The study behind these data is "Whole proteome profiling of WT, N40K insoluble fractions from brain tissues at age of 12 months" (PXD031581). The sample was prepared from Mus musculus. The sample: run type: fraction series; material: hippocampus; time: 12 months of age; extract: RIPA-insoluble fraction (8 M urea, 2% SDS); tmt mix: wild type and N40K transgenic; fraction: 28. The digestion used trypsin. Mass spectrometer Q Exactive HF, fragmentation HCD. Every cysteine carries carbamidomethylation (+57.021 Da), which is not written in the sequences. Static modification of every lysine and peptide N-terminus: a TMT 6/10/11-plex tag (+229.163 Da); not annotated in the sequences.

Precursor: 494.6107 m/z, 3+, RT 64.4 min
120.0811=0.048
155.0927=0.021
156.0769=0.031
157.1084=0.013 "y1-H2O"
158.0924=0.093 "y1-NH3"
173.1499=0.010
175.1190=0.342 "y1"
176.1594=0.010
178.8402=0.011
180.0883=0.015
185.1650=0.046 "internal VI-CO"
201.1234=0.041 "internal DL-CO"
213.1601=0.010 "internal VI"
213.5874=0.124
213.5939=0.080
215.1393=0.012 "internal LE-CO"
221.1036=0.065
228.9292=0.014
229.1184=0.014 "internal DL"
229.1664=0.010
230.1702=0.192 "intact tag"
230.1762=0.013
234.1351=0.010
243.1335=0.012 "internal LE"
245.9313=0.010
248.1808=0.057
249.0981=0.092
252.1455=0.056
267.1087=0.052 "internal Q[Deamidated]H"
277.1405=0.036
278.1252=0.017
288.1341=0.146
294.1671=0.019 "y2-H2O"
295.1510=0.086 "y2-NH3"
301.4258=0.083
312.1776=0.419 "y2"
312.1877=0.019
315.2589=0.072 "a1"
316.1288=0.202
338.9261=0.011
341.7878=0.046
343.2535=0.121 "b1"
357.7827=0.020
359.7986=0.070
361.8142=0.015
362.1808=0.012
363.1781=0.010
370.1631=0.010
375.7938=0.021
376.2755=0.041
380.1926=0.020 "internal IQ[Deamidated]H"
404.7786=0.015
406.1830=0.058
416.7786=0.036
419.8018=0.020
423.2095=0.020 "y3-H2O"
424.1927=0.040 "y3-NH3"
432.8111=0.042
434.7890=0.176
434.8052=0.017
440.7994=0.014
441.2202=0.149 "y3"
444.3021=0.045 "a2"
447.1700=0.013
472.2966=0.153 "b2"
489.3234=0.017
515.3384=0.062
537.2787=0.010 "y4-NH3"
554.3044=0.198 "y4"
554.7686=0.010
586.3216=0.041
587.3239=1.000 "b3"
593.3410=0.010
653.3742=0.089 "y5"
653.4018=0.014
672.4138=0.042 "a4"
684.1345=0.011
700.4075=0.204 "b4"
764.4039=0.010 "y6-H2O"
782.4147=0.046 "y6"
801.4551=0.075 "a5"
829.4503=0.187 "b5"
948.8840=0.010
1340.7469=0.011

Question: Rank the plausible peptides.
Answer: LEDLEVIQ[Deamidated]HR
Confidence: 0.99
Also possible: n/a

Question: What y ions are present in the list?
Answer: y1, y2, y3, y4, y5 and y6.

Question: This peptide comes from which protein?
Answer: Spectrin beta chain, non-erythrocytic 1 (Sptbn1, Q62261), residues 881 to 890.